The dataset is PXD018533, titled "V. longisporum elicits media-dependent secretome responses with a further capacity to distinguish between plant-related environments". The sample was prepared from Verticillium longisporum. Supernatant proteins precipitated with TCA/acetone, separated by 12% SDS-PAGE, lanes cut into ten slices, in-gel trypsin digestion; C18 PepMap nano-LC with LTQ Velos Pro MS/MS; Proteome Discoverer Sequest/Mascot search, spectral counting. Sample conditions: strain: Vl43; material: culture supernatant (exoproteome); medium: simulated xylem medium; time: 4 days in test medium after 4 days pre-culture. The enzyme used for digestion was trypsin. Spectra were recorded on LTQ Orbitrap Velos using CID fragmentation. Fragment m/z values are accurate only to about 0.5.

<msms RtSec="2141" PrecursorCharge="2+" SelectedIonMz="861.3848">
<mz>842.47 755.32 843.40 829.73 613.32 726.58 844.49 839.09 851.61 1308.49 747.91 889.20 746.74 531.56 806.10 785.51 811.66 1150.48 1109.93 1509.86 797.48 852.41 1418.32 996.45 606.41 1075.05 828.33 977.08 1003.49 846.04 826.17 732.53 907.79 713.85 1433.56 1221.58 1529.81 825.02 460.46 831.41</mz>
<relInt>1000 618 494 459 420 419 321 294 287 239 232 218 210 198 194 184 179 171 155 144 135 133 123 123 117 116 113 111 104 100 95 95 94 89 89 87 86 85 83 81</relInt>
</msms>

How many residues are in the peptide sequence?
15 amino acid residues.

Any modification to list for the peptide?
Yes; oxidation on M8 and carbamidomethylation on C12.

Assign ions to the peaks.
y4 613.32, y5 +L 726.58, y6 +Y 889.20, y7 +N 1003.49, y8 +M(+15.99) 1150.48, y9 +A 1221.58, y10 +S 1308.49, y13 +GGS 1509.86, y13 2+ 755.32, b10 996.45, b14-H2O 1529.81

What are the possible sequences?
VLGGSSAM(+15.99)NYLC(+57.02)YDR (confidence 0.99)

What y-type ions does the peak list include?
y4, y5, y6, y7, y8, y9, y10 and y13.

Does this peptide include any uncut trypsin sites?
No missed cleavages.

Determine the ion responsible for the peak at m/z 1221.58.
Identity of m/z 1221.58: y9 - the last 9 residues (AMNYLCYDR), charge 1+.

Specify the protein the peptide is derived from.
Glucose-methanol-choline oxidoreductase N-terminal domain-containing protein (BN1708_015652, A0A0G4M6Y8), residues 104 to 118 (other genes whose proteins hold it: 4).